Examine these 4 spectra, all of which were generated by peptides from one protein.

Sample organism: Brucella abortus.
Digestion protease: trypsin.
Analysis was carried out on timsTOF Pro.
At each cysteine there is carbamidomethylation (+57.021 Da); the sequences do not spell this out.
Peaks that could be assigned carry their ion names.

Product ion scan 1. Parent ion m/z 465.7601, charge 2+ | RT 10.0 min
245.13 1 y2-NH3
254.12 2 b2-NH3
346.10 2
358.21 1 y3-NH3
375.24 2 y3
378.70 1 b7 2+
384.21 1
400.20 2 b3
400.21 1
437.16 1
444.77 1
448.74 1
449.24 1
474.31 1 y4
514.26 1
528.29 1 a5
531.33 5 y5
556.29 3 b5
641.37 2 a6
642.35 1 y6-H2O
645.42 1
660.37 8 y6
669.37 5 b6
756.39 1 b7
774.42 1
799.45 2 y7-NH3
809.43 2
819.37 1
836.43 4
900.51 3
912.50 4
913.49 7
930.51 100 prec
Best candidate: NREGVLSR (99%)

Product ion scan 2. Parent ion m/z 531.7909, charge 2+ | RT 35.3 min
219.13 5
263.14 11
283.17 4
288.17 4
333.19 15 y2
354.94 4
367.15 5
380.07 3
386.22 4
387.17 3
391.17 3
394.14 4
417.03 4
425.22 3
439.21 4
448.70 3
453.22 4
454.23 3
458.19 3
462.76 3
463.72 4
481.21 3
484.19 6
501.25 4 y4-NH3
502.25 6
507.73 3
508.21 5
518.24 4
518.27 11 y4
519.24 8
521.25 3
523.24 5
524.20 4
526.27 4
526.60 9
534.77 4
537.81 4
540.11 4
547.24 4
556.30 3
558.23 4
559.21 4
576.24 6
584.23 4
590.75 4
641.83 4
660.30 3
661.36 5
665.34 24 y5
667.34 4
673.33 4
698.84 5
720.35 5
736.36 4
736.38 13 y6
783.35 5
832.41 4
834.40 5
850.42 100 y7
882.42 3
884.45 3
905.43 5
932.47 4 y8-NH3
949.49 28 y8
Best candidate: IVNAFNAWK (99%)

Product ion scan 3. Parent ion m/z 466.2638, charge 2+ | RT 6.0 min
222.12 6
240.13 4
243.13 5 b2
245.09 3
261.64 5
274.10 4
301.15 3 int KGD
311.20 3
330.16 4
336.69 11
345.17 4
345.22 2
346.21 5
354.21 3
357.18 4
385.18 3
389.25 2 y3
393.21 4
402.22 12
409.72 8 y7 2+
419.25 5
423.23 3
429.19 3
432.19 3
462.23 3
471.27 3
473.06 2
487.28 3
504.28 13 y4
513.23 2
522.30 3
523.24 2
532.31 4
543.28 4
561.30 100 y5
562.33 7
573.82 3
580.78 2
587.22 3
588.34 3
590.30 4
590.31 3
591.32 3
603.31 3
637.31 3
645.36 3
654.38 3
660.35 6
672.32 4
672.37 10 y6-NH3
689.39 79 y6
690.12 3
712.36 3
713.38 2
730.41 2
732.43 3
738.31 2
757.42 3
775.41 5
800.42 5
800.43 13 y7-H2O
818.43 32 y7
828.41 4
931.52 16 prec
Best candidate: IEKGDTIR (99%)

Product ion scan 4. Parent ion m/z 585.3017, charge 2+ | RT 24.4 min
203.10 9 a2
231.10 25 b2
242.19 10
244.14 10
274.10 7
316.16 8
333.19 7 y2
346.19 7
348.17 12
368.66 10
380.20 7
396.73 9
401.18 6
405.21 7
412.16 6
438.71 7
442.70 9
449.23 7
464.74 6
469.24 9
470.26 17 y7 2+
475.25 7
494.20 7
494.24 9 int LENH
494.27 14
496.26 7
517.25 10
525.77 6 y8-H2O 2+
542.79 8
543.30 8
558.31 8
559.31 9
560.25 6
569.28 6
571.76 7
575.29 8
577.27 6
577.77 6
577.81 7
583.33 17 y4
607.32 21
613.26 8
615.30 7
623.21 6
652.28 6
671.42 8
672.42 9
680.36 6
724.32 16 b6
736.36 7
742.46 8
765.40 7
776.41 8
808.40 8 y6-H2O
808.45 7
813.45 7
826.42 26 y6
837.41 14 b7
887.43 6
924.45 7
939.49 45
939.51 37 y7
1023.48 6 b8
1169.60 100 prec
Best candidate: TELENHLWK (99%)

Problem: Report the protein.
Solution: site-specific DNA-methyltransferase (adenine-specific) (hsdM, Q578W4).

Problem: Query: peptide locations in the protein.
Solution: TELENHLWK (7-15), NREGVLSR (128-135), IEKGDTIR (261-268), IVNAFNAWK (430-438).

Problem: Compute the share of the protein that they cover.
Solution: Covered residues: 34/508 (7%).